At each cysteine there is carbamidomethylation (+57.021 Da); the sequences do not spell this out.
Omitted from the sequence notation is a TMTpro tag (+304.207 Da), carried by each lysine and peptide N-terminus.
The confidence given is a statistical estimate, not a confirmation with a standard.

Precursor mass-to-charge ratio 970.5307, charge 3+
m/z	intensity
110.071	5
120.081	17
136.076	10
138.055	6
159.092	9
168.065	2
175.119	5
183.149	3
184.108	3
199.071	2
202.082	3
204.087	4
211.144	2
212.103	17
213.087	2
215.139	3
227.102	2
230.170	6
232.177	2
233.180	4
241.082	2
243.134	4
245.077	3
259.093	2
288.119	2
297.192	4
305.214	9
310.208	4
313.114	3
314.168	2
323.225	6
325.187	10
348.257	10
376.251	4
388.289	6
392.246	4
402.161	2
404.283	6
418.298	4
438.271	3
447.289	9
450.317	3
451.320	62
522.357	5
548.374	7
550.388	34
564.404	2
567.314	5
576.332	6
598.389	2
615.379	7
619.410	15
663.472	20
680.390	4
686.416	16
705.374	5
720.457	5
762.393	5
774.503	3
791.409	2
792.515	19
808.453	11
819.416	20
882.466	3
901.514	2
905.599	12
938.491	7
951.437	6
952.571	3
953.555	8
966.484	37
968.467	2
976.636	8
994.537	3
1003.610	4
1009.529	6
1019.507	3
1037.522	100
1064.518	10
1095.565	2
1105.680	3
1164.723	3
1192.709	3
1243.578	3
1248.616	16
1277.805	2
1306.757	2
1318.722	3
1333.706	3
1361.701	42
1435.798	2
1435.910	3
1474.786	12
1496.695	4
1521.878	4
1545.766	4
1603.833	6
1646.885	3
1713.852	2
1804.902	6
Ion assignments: 120.08 [imm(F)], 184.11 [internal PN-CO], 202.08 [internal NS], 212.10 [internal PN], 215.14 [internal LE-CO], 243.13 [internal LE], 245.08 [internal DE], 288.12 [internal SEA], 305.21 [tag ion], 314.17 [internal EAL], 325.19 [internal PNI], 402.16 [internal NSEA], 404.28 [b1], 438.27 [internal PNIL], 451.32 [y1], 550.39 [y2], 567.31 [internal PNILE], 576.33 [b3], 663.47 [y3], 705.37 [b4], 762.39 [b5], 774.50 [y4-H2O], 792.52 [y4], 819.42 [b6], 905.60 [y5], 938.49 [a7], 966.48 [b7], 976.64 [y6], 1009.53 [a8], 1019.51 [b8-H2O], 1037.52 [b8], 1105.68 [y7], 1192.71 [y8], 1248.62 [b10], 1306.76 [y9], 1333.71 [a11], 1361.70 [b11], 1435.80 [y10], 1474.79 [b12], 1603.83 [b13], 1804.90 [b15]
Shortlist:
1. VGDEGGFAPNILENSEALELVK: 0.99
Formula: C117[13C]14H211N27[15N]4O42 | Mass error: +0.8 ppm | Bond coverage: 19 of 21 | Protein's organism: Rattus norvegicus | Precursor neutral mass: 2908.570 Da | Specificity: one end was not made by the enzyme

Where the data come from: Material from Rattus norvegicus was analysed. Sample details: material: hippocampus; time: aged (70 weeks old at start); tmt mix: ethanol gavage and water gavage rats; fraction: 21. The peptides come from proteins digested with trypsin. The mass spectrometer used for acquisition was Q Exactive HF.